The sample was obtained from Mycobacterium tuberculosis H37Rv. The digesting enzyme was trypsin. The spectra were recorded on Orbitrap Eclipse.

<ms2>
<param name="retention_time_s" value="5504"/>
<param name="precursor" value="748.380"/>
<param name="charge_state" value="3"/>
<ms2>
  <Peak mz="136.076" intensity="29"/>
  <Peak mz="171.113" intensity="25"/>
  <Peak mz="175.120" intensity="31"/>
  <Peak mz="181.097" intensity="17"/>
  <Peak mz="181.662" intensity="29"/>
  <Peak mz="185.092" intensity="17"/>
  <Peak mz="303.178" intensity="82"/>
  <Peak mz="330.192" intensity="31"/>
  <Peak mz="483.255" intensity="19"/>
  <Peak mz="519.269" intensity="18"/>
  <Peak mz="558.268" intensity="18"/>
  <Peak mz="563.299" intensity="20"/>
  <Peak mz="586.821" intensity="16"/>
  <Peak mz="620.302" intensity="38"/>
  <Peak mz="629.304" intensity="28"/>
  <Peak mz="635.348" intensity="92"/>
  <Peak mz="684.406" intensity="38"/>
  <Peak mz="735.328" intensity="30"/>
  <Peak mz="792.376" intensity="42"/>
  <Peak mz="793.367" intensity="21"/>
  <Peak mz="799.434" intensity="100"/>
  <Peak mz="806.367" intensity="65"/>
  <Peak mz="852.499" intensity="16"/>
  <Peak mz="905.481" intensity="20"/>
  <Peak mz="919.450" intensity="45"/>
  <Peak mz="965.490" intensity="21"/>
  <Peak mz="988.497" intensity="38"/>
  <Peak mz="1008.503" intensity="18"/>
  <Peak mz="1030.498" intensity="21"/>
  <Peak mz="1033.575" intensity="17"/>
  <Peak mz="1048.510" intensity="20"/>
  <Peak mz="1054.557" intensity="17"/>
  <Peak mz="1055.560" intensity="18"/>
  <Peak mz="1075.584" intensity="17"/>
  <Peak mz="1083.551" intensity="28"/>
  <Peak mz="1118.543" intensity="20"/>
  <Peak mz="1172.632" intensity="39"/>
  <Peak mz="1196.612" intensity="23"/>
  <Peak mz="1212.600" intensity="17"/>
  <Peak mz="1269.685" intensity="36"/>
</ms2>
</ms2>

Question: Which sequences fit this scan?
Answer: SRLEVVDPSAAAQLADTTDQR
Reliability: 0.99

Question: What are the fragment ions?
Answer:
mz,ion
175.12,y1
303.18,y2
620.30,y5
735.33,y6
806.37,y7
919.45,y8
1118.54,y10
684.41,b6
799.43,b7
1054.56,b10
563.30,b11^2+
483.26,b9-18^2+
519.27,b10-17^2+
185.09,PS internal
1055.56,b10 13C

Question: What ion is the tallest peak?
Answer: Ion b7 is the peak at m/z 799.434: the first 7 residues (SRLEVVD), charge 1+.

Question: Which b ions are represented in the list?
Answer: b6, b7, b10 and b11.